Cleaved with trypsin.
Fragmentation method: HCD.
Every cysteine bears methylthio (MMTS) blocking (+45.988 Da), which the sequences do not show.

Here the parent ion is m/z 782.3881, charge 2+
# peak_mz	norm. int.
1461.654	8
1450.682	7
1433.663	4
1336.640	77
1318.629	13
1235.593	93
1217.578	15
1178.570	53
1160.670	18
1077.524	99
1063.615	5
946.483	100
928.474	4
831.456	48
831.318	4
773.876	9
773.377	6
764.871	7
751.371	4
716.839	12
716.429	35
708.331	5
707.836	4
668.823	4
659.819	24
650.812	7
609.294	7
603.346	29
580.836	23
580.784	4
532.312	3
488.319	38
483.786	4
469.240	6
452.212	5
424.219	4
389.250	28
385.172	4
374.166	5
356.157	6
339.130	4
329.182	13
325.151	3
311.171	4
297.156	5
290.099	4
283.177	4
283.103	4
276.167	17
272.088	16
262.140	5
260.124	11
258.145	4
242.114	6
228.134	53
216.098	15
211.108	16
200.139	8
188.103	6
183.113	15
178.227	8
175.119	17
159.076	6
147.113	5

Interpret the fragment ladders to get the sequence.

The precursor appears at m/z 782.3881 with charge 2+; its neutral mass is 1562.762 Da.

y ions read from the C-terminal end; the starting point is water plus a proton (19.018):
y1 175.119: +156.101 = R
y2 276.167: +101.048 = T
y3 389.250: +113.083 = L/I
y4 488.319: +99.069 = V
y5 603.346: +115.027 = D
y6 716.429: +113.083 = L/I
y7 831.456: +115.027 = D
y8 946.483: +115.027 = D
y9 1077.524: +131.041 = M
y10 1178.570: +101.046 = T
y11 1235.593: +57.023 = G
y12 1336.640: +101.047 = T
y13 1450.682: +114.042 = N
Going from the last y ion to the whole peptide (MH+): 113.09 = L/I

Here is the b series, read from the N-terminus and starting from a proton (1.007):
b2 228.134: +227.127 = possibly A + R, or L/I + N, or Q + V
b3 329.182: +101.048 = T

The match is the peptide LNTGTMDDLDVLTR. Its calculated mass is 1562.761 Da. These steps cannot tell L from I.

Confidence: 0.99
Interpreted peaks: 175.119 y1; 276.167 y2; 389.250 y3; 488.319 y4; 603.346 y5; 716.429 y6; 831.456 y7; 946.483 y8; 1077.524 y9; 1178.570 y10; 1235.593 y11; 1336.640 y12; 668.823 y12^2; 1450.682 y13; 228.134 b2; 329.182 b3; 928.474 y8-H2O; 580.784 y10-H2O^2; 1217.578 y11-H2O; 609.294 y11-H2O^2; 1318.629 y12-H2O; 659.819 y12-H2O^2; 1433.663 y13-NH3; 716.839 y13-H2O^2; 211.108 b2-NH3; 311.171 b3-H2O; 469.240 b5-H2O; 831.318 b8-NH3; 200.139 a2; 773.377 precursor-H2O^2; 773.876 precursor-NH3^2; 159.076 internal-TG; 188.103 internal-NT-CO; 216.098 internal-NT; 242.114 internal-TGT-H2O; 260.124 internal-TGT; 374.166 internal-NTGT